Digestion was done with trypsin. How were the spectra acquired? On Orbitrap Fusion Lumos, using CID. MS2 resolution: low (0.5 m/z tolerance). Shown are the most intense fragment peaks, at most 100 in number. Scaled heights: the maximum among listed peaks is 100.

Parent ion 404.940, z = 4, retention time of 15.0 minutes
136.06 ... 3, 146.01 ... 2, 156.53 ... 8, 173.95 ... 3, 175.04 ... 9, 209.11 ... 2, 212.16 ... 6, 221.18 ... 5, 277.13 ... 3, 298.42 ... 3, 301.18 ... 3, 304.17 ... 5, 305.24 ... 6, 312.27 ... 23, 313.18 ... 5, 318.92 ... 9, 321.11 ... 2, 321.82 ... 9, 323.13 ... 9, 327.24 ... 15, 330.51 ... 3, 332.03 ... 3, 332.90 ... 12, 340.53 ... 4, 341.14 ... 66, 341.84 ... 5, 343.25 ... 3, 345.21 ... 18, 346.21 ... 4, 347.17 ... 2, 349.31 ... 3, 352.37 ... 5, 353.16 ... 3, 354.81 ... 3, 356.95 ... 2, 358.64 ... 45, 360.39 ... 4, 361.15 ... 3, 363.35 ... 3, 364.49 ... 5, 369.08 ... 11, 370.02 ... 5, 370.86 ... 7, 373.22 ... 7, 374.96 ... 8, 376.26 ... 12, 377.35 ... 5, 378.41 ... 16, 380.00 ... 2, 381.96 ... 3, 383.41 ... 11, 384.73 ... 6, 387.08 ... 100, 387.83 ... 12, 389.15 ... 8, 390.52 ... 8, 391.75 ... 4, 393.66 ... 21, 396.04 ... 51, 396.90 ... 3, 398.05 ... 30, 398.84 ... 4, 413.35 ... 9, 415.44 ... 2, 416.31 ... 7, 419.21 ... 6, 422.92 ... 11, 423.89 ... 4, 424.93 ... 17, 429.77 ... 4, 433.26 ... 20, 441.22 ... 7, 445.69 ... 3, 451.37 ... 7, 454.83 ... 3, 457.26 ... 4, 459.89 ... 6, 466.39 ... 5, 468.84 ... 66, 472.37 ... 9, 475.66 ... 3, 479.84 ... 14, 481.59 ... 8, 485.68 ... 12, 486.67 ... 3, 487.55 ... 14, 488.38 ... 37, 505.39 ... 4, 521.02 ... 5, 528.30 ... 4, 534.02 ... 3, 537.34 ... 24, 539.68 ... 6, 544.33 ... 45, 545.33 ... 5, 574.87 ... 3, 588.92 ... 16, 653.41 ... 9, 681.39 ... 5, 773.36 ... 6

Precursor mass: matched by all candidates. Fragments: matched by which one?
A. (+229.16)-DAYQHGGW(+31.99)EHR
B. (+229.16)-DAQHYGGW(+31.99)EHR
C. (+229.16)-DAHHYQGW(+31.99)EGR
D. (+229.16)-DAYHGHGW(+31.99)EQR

B

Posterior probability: 0.90
Ions assigned:
m/z 175.04: y1
m/z 312.27: y2
m/z 441.22: y3
m/z 773.36: y6
m/z 387.08: y6²⁺
m/z 468.84: y7²⁺
m/z 537.34: y8²⁺
m/z 345.21: b1
m/z 416.31: b2
m/z 544.33: b3
m/z 681.39: b4
m/z 341.14: b4²⁺
m/z 422.92: b5²⁺
m/z 479.84: b7²⁺
m/z 588.92: b8²⁺
m/z 358.64: y5²⁺ or y8³⁺
m/z 653.41: b9²⁺ or a4
m/z 136.06: immonium Y
m/z 545.33: b3 isotope